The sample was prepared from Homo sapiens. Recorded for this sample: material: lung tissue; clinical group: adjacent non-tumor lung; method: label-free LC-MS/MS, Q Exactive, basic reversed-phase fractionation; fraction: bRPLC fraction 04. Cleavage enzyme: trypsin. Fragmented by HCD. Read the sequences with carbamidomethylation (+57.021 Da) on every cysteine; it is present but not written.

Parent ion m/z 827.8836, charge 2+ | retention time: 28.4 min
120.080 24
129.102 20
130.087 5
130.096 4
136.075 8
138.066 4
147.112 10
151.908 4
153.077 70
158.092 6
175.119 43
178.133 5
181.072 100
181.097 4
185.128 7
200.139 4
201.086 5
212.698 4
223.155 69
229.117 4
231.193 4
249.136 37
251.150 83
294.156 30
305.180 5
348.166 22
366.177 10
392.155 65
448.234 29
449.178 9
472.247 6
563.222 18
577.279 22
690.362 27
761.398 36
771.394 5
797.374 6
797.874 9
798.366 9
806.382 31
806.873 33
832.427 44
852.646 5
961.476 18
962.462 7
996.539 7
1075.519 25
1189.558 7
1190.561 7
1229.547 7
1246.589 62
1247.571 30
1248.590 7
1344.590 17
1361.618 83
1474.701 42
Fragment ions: {"175.119": "y1 +R", "448.234": "y3 +CL", "577.279": "y4 +E", "690.362": "y5 +L", "761.398": "y6 +A", "832.427": "y7 +A", "961.476": "y8 +E", "1075.519": "y9 +N", "1189.558": "y10 +N", "1246.589": "y11 +G", "1361.618": "y12 +D", "1474.701": "y13 +L", "181.072": "b1 +(+43.01)-H", "294.156": "b2 +L", "158.092": "y1-NH3", "1229.547": "y11-NH3", "1344.590": "y12-NH3", "563.222": "b5-NH3", "153.077": "a1", "185.128": "int(AL)", "201.086": "int(EA)", "229.117": "int(LD)", "1190.561": "y10 13C"}
Best hit: (+43.01)-HLDGNNEAALECLR
Est. probability: 99%
Molecular formula: C66H107N23O25S
Matched intensity: 56%
Bonds covered: 12 of 13
Protein: Interferon-induced protein with tetratricopeptide repeats 3 (IFIT3, O14879)
Location: 62-75
Order not shown by the fragments: C12-L13